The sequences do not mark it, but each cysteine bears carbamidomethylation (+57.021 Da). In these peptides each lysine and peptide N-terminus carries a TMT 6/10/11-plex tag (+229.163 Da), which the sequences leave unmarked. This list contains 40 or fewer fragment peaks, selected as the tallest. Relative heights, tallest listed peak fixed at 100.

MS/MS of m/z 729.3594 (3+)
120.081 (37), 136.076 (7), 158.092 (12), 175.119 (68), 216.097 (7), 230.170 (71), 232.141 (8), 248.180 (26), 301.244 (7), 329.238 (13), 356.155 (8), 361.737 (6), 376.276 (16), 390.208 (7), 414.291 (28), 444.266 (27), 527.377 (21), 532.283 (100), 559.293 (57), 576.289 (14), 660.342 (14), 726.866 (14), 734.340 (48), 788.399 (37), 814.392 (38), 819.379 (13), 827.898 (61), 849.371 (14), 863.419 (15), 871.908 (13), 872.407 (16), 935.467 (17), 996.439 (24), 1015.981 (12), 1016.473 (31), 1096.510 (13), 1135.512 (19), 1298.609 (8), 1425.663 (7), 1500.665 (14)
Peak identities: {"120.081": "imm(F)", "158.092": "y1-NH3", "175.119": "y1", "216.097": "internal SQ", "230.170": "cleaved tag", "301.244": "a1", "329.238": "b1", "390.208": "y3", "444.266": "b2", "532.283": "y5", "559.293": "b3", "660.342": "b4", "726.866": "b10 2+", "734.340": "y7", "788.399": "b5", "814.392": "y14 2+", "819.379": "b12-NH3 2+", "827.898": "b12 2+", "849.371": "y8", "863.419": "b13 2+", "871.908": "y15 2+", "872.407": "y15 2+ 13C", "935.467": "b6", "996.439": "y9", "1135.512": "y10-NH3"}
Proposed sequence: VDDTQFVRFDSDAASQR (99%)
PTMs: only the fixed ones; Precursor mass error: -1.8 ppm; Backbone bonds with an ion: 13 of 16; Protein match: HLA class I histocompatibility antigen, A alpha chain (HLA-A, P04439); Residues: 52-68; Organism: Homo sapiens; Cleavage: one end was not made by the enzyme

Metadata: Species: Homo sapiens. Recorded for this sample: material: lung tissue; clinical group: never-smoker lung adenocarcinoma without EGFR or ALK alteration; extract: tryptic peptides, high-pH reversed-phase fraction, global proteome; fraction: 2. The digesting enzyme was trypsin. Spectra from Q Exactive, fragmentation method HCD.